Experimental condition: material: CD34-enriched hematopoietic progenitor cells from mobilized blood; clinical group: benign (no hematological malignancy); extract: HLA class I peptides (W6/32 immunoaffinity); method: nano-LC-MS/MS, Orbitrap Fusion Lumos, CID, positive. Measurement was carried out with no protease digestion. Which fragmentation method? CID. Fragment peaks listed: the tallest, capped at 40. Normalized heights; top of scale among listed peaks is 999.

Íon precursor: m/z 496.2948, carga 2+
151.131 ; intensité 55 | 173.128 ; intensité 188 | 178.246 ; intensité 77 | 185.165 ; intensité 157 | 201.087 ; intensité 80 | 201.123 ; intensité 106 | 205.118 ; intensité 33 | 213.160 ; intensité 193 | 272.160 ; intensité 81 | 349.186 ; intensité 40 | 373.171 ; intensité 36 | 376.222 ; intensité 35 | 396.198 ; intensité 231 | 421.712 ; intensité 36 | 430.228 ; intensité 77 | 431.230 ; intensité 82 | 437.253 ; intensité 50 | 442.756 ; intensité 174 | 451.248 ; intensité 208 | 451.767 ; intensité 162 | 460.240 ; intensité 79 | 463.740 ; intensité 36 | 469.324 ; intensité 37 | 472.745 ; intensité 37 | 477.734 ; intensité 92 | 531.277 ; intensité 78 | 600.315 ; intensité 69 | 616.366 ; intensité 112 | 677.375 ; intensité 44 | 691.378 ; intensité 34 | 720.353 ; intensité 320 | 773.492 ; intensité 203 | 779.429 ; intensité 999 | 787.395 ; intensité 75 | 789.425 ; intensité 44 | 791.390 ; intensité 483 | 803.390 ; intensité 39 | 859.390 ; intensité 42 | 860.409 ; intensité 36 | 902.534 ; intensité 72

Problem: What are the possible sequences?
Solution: VLYGKLVEA - near certain, 99%

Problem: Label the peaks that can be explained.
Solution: 779.429 -> y7; 773.492 -> b7; 213.160 -> b2; 451.767 -> b8^2+; 185.165 -> a2; 616.366 -> y6; 201.087 -> y2-18; 902.534 -> b8; 349.186 -> int(YGK); 376.222 -> b3

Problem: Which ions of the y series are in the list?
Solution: y6 and y7.

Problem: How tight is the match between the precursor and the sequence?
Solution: Theory gives m/z 496.2948; the error is then +0.1 ppm.

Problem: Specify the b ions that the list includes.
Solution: b2, b3, b7 and b8.

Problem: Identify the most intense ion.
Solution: The ion observed at m/z 779.429 is y7. It represents the last 7 residues (YGKLVEA), charge 1+.